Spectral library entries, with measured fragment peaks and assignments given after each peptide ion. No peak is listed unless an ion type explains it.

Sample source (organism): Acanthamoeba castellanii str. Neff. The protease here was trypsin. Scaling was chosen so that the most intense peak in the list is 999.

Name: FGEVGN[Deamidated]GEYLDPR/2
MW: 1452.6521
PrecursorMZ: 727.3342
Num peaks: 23
102.055 50 immonium E
120.081 141 immonium F
136.076 39 immonium Y
159.076 44 int(GE-CO)
175.119 81 y1
177.102 29 a2
187.071 53 int(GE)
201.124 44 int(EV-CO)
205.097 189 b2
229.118 38 int(EV)
272.172 999 y2
286.139 44 int(GEV)
306.145 31 a3
334.140 274 b3
387.200 28 y3
405.213 39 a4
433.208 27 b4
663.347 30 y5
792.387 23 y6
849.410 103 y7
964.431 59 y8
1021.457 362 y9
1120.531 57 y10
Certainty: confident